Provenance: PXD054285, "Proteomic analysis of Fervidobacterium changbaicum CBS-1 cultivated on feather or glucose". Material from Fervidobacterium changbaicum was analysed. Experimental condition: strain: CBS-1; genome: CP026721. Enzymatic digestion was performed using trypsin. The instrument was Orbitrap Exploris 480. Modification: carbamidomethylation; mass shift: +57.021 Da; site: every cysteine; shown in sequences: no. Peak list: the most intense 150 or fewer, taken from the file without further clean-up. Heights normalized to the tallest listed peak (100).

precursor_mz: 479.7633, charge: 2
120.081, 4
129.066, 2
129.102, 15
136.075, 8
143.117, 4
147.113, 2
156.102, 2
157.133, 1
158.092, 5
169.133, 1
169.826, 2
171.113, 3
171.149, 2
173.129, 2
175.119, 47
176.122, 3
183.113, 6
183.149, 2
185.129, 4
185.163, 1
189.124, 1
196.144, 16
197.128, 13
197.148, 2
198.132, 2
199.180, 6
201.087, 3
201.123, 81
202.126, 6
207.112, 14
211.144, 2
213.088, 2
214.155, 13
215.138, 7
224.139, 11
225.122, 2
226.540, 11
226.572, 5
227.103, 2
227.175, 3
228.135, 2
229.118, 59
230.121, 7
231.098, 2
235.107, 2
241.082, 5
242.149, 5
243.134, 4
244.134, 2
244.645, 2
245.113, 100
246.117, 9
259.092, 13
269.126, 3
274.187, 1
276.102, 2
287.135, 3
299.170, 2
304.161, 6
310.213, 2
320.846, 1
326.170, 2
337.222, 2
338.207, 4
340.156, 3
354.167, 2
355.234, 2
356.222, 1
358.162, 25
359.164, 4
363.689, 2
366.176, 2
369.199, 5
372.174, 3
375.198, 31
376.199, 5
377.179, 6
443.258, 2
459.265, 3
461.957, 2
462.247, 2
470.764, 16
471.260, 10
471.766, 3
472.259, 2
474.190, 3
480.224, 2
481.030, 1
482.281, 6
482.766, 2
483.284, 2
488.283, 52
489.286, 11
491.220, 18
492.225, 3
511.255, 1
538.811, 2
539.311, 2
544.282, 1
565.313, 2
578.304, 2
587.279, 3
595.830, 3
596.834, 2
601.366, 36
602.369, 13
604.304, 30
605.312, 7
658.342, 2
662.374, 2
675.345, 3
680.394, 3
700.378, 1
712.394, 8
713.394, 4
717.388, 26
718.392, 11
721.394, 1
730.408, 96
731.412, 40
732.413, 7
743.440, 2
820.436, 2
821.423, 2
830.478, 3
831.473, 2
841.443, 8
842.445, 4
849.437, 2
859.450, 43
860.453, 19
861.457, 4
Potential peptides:
  VEEIIAER | very high
PTMs: none | Elemental formula: C41H71N11O15 | Mass error: -1.1 ppm | Bond coverage: 7 of 7 | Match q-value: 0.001 | Protein: ABC transporter permease (CBS1_04835, A0ABX5QSH0) | Protein positions: 165-172 | Organism: Fervidobacterium changbaicum
Matched peaks:
175.119: y1
304.161: y2
375.198: y3
488.283: y4
244.645: y4^2
601.366: y5
730.408: y6
859.450: y7
229.118: b2
358.162: b3
158.092: y1-NH3
287.135: y2-NH3
712.394: y6-H2O
841.443: y7-H2O
201.123: a2
157.133: IA-CO internal
185.129: IA internal
199.180: II-CO internal
201.087: AE internal
215.138: EI-CO internal
225.122: EI-H2O internal
227.175: II internal
231.098: EE-CO internal
241.082: EE-H2O internal
243.134: EI internal
259.092: EE internal
354.167: EEI-H2O internal
372.174: EEI internal
176.122: y1 iso1
202.126: a2 iso1
230.121: b2 iso1
359.164: b3 iso1
376.199: y3 iso1
489.286: y4 iso1
602.369: y5 iso1
713.394: y6-H2O iso1
731.412: y6 iso1
732.413: y6 iso2
842.445: y7-H2O iso1
860.453: y7 iso1
861.457: y7 iso2
Probably mixed in: QLILNSDR (2+, m/z 479.77): b2 242.149, b3 355.234, y3 377.179, y4 491.220, y5 604.304, y6 717.388